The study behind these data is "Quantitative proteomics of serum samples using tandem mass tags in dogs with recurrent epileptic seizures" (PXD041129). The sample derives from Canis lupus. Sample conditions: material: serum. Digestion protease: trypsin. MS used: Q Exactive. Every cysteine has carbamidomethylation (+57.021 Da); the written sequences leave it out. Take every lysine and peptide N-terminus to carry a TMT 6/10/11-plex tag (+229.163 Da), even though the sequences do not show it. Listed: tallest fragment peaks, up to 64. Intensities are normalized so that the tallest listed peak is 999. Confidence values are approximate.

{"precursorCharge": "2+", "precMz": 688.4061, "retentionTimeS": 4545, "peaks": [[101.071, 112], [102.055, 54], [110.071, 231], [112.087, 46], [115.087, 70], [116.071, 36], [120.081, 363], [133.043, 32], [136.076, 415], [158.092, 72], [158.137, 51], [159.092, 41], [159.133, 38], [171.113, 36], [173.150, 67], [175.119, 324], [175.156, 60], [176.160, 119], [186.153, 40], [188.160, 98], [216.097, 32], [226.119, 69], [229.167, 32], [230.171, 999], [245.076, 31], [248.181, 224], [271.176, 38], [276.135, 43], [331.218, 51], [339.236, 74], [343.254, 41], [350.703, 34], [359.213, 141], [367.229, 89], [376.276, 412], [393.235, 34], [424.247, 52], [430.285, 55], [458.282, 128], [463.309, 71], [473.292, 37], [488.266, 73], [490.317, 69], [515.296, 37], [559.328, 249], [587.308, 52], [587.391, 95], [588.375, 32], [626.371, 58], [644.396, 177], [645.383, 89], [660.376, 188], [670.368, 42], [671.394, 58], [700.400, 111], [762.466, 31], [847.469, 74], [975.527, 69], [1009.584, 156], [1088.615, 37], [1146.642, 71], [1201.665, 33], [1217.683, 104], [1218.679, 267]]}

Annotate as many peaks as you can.
175.12 -> y1 | 1009.58 -> y8 | 367.23 -> b1 | 424.25 -> b2 | 700.40 -> b4 | 350.70 -> b4^2 | 847.47 -> b5 | 975.53 -> b6 | 488.27 -> b6^2 | 1088.62 -> b7 | 158.09 -> y1-NH3 | 271.18 -> y2-NH3 | 339.24 -> a1 | 101.07 -> Q immonium | 110.07 -> H immonium | 112.09 -> R-NH3 immonium | 120.08 -> F immonium | 136.08 -> Y immonium | 230.17 -> tag ion

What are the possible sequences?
{"HGYLFQLLR": "99%"}

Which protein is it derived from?
Histidine-rich glycoprotein (HRG, A0A8I3PET9), residues 47 to 55 (other genes whose proteins hold it: 1).

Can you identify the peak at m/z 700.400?
m/z 700.400 is identified as b4, representing the first 4 residues (HGYL), charge 1+.

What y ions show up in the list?
y1 and y8.

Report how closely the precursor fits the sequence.
Since the calculated m/z is 688.4060, the error works out to +0.1 ppm.